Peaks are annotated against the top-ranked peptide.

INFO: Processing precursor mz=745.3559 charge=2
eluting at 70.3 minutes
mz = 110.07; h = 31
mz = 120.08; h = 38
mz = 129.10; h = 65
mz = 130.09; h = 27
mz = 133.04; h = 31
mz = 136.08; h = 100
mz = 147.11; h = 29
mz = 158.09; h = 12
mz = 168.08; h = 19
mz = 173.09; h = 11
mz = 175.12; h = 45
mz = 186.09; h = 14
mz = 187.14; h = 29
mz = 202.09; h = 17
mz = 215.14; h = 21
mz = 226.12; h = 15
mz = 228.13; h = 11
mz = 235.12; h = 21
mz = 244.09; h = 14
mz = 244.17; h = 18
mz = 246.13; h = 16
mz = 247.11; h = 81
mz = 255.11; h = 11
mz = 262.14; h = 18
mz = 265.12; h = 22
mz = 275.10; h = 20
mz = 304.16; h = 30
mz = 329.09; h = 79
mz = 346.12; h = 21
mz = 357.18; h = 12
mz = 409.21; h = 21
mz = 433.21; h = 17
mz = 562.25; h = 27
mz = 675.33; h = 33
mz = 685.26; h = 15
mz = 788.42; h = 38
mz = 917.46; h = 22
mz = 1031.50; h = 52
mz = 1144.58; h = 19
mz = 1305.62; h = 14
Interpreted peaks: 133.04 -> Imm-C(cam) | 158.09 -> a2+ | 168.08 -> b2-H2O+ | 175.12 -> y1+ | 186.09 -> b2+ | 304.16 -> y2+ | 329.09 -> b3-NH3+ | 346.12 -> b3+ | 357.18 -> internal-INE | 433.21 -> y3+ | 562.25 -> y4+ | 675.33 -> y5+ | 685.26 -> b6-NH3+ | 788.42 -> y6+ | 917.46 -> y7+ | 1031.50 -> y8+ | 1144.58 -> y9+
What it could be:
1. QGC[Carbamidomethyl]INEIIEEER: 99%
PTMs: carbamidomethylation on C3 | Monoisotopic mass: 1488.6879 Da | Mass error: +6.3 ppm | Bond coverage: 10 of 11 | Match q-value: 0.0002 | Organism: Mus musculus | Precursor neutral mass: 1488.697 Da | Residues the ladder does not order: Q1-G2

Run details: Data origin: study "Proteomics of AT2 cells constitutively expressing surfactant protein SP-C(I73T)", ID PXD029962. Biological source: Mus musculus. Conditions of this sample: strain: C57BL/6J; material: isolated lung alveolar type 2 cells; genotype: Sftpc I73T knock-in (I73T/CreERT). The peptides result from digestion with trypsin. Instrument = Q Exactive HF; fragmentation = HCD.